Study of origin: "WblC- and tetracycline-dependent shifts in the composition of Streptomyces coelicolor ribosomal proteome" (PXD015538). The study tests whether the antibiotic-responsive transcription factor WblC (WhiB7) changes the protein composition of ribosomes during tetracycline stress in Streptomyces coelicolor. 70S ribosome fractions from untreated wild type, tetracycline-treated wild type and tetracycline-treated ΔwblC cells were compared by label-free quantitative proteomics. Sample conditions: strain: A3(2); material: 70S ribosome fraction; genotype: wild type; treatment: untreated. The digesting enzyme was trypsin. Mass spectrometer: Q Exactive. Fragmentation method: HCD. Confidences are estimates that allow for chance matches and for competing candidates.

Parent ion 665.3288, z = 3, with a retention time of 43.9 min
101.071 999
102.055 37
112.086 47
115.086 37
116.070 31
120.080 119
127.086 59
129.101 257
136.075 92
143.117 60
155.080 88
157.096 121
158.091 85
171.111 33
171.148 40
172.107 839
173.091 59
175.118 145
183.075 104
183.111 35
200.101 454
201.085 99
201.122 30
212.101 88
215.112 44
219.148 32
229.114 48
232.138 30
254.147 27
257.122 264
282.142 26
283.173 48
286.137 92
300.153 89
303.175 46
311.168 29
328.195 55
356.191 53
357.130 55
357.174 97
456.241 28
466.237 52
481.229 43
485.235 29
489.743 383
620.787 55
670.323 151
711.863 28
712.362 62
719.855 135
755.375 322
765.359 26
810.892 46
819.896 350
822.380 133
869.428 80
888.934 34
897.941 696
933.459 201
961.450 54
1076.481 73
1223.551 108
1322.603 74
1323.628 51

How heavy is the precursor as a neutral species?
Evaluating 3 × (m/z − 1.00728) gives 1992.965 Da.

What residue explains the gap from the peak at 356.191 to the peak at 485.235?
Observed difference: 129.044. Matching residue: glutamate (E). Residue mass: 129.043.

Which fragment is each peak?
  175.12 y_1
  232.14 y_2
  303.18 y_3
  466.24 y_4
  765.36 y_7
  822.38 y_8
  489.74 y_9++
  620.79 y_11++
  670.32 y_12++
  719.86 y_13++
  755.38 y_14++
  819.90 y_15++
  869.43 y_16++
  897.94 y_17++
  933.46 y_18++
  200.10 b_2
  257.12 b_3
  356.19 b_4
  485.24 b_5
  158.09 y_1-NH3
  215.11 y_2-NH3
  961.45 y_9-NH3
  481.23 y_9-NH3++
  1076.48 y_10-NH3
  1223.55 y_11-NH3
  1322.60 y_12-NH3
  810.89 y_15-H2O++
  888.93 y_17-H2O++
  101.07 a_1
  172.11 a_2
  328.20 a_4
  129.10 int GV-CO
  143.12 int AV-CO
  157.10 int GV
  171.11 int AV
  173.09 int EA-CO
  183.08 int EA-H2O
  201.09 int EA
  201.12 int VE-CO
  229.11 int VE
  282.14 int VEA-H2O
  286.14 int GVE
  300.15 int VEA
  357.17 int AGVE
  102.06 E immonium
  112.09 R-NH3 immonium
  120.08 F immonium
  136.08 Y immonium

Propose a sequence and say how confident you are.
(+57.02)-AAGVEAVVFDRGGNQYAGR
Match probability: 85%
Alternative assignments: other (confidence 15%)

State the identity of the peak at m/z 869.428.
The signal at m/z 869.428 corresponds to y_16++, namely the last 16 residues (VEAVVFDRGGNQYAGR), charge 2+.